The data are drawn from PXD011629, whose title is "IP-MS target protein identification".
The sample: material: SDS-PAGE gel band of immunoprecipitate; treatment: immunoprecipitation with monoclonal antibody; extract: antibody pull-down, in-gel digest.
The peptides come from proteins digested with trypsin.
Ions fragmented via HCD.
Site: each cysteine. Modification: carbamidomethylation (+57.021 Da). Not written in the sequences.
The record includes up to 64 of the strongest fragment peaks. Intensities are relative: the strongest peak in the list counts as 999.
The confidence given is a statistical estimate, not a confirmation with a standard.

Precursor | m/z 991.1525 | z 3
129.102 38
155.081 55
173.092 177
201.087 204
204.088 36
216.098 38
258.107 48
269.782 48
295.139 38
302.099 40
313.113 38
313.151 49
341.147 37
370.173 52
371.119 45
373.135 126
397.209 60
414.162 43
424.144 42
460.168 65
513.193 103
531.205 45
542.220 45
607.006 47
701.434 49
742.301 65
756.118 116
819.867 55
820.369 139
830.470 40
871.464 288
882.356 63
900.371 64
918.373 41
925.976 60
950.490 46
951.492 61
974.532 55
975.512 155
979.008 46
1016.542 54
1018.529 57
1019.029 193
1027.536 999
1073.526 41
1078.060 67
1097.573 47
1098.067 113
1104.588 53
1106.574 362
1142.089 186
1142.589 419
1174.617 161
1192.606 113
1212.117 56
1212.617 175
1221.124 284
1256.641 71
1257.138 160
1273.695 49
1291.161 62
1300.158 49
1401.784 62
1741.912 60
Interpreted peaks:
y6	701.434
y7 +E	830.470
y8 +W	1016.542
y10 +AS	1174.617
y11 +V	1273.695
y12 +K	1401.784
y16	1741.912
y16²⁺	871.464
y18²⁺ +GT	950.490
y19²⁺ +G	979.008
y20²⁺ +P	1027.536
y21²⁺ +T	1078.060
y22²⁺ +G	1106.574
y23²⁺ +A	1142.089
y24²⁺ +T	1192.606
y25²⁺ +G	1221.124
y26²⁺ +A	1256.641
y27²⁺ +S	1300.158
b2 +AE	201.087
b3 +G	258.107
b4 +D	373.135
b5 +S	460.168
b6 +A	531.205
b11	918.373
y1-H2O	129.102
y20-H2O²⁺	1018.529
y20-NH3²⁺	1019.029
y22-H2O²⁺	1097.573
y22-NH3²⁺	1098.067
y25-H2O²⁺	1212.117
y25-NH3²⁺	1212.617
y27-H2O²⁺	1291.161
b6-H2O	513.193
b9-H2O	742.301
b11-H2O	900.371
a2	173.092
int PG	155.081
int SAG	216.098
int EGD	302.099
int GTPG	313.151
int PAGD	341.147
y23²⁺ iso1	1142.589
y26²⁺ iso1	1257.138
Peptide candidates:
1. AEGDSAGTAGTPGGTPAGDKVASWELRVEGK (0.99)
Mods: none
Elemental formula: C125H199N37O47
Matched intensity: 81%
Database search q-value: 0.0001
Protein: SWI/SNF-related matrix-associated actin-dependent regulator of chromatin subfamily D member 2 (SMARCD2, Q92925)
Position in protein: 207-237
Species: Homo sapiens